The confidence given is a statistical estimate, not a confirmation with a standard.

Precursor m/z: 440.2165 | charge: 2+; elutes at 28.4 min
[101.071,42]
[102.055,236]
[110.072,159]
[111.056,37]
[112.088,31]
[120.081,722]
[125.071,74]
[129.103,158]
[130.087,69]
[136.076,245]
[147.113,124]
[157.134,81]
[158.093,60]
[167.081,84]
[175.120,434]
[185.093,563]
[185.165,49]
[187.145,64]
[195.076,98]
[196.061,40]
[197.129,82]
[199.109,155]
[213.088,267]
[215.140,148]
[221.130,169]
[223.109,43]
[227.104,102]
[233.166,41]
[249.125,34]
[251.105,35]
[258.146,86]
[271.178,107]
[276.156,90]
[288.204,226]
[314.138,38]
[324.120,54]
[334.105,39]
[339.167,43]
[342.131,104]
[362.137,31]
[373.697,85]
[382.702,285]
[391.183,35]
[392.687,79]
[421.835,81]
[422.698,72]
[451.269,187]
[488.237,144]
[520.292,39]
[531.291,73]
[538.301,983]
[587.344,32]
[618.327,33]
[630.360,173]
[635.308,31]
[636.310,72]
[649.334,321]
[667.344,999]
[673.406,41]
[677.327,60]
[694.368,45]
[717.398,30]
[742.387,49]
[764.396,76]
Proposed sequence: DPESYLR
Chance of being right: 0.99
Lower-ranked matches: none in contention
Formula: C38H58N10O14
Monoisotopic mass: 878.4134 Da
Share of listed intensity explained: 62%
Backbone bonds with an ion: 6 of 6
Protein: Large ribosomal subunit protein mL57 (MRPL15, P36523)
Precursor neutral mass: 878.418 Da
Peaks accounted for: y5 at 667.344; y4 at 538.301; a2 at 185.093; y1 at 175.120; y5-H2O at 649.334; y6^2+ at 382.702; b2 at 213.088; immonium Y at 136.076; immonium E at 102.055; y2 at 288.204; y3 at 451.269; int(PE-CO) at 199.109; y2-NH3 at 271.178; b3 at 342.131; int(PE) at 227.104; b2-H2O at 195.076; y6-H2O^2+ at 373.697; y6 at 764.396; y1-NH3 at 158.093; b3-H2O at 324.120; int(SY-CO) at 223.109; y4-H2O at 520.292; a3 at 314.138; int(SY) at 251.105; immonium R-NH3 at 112.088

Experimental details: The analysed material came from Saccharomyces cerevisiae. Protease: trypsin. Fragmentation type: HCD.